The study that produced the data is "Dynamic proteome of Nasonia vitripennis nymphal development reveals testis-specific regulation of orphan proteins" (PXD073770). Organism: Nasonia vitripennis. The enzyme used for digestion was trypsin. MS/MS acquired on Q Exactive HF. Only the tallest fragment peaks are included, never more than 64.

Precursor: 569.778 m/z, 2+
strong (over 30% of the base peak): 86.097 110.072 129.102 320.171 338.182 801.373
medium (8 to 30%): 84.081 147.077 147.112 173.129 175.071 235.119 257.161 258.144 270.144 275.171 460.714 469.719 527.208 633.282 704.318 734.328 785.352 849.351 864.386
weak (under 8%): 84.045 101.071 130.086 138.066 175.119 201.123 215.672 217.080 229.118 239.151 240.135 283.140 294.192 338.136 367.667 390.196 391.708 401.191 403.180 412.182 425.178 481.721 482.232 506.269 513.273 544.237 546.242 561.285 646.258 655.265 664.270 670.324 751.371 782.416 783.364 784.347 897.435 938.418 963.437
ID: SLHPANEDQK
Estimated confidence: 0.99
Modified residues: none | Explained intensity: 80% | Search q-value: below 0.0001 | Source protein: Heat shock protein 60 (100114031, A0A7M7G1E7) | Location: 450-459 | Protein's organism: Nasonia vitripennis | Measured neutral mass: 1137.541 Da
Ion assignments: immonium E-H2O at 84.045; immonium K-NH3 at 84.081; immonium L/I at 86.097; immonium Q at 101.071; immonium H at 110.072; y1-H2O at 129.102; y1-NH3 at 130.086; y1 at 147.112; a2 at 173.129; b2 at 201.123; internal HP at 235.119; y2-H2O at 257.161; y2-NH3 at 258.144; y2 at 275.171; internal PAN at 283.140; b3-H2O at 320.171; b3 at 338.182; y3 at 390.196; y7++ at 401.191; internal PANE at 412.182; y8-H2O++ at 460.714; y8++ at 469.719; b5 at 506.269; internal PANED at 527.208; y5 at 633.282; internal PANEDQ at 655.265; y6 at 704.318; y7-H2O at 783.364; y7-NH3 at 784.347; y7 at 801.373; b8 at 864.386